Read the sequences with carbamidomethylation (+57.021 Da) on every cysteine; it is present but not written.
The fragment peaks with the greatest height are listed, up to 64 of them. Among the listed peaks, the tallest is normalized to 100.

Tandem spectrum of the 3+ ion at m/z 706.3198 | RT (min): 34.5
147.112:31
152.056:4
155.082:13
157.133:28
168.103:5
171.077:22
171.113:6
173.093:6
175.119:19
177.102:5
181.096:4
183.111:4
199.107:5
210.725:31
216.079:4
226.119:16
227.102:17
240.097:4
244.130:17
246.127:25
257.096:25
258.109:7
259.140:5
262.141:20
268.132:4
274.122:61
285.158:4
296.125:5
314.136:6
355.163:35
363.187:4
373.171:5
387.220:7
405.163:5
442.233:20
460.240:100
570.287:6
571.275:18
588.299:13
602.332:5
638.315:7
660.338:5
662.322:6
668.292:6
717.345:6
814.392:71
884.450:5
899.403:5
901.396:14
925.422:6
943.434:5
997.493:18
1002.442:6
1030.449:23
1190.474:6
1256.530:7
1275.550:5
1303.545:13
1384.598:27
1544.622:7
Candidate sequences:
* LCMVRPCEQEPEQPTDK (very high, 99%)
Molecular formula: C86H141N25O31S3 | Precursor mass error: -0.6 ppm | Intensity explained: 64% | Backbone bonds with an ion: 12 of 16 | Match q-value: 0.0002
Peak identities: {"y1+ +K": 147.11, "y2+ +D": 262.14, "y3+ +T": 363.19, "y4+ +P": 460.24, "y5+ +Q": 588.30, "y6+ +E": 717.35, "y7+ +P": 814.39, "y8+ +E": 943.43, "y16++": 1002.44, "b2+ +LC": 274.12, "b3+ +M": 405.16, "b5+ +VR": 660.34, "b10+": 1303.55, "y2-H2O+": 244.13, "y3-H2O++": 173.09, "y4-H2O+": 442.23, "y5-H2O+": 570.29, "y5-NH3+": 571.28, "y8-H2O+": 925.42, "b7-H2O+": 899.40, "a2+": 246.13, "int PT-CO": 171.11, "int PT-H2O": 181.10, "int PT": 199.11, "int QP": 226.12, "int EP": 227.10, "int EQ-H2O": 240.10, "int EQ": 258.11, "int PTD-H2O": 296.13, "int PTD": 314.14, "int QEP": 355.16, "int MVR": 387.22, "int PEQPTD": 668.29}

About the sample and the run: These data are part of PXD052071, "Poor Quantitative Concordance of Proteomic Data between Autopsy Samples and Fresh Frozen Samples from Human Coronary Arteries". This sample is of Homo sapiens origin. The sample: material: left anterior descending coronary artery, distal segment. enzyme=trypsin. Spectra were recorded on Q Exactive HF using HCD fragmentation.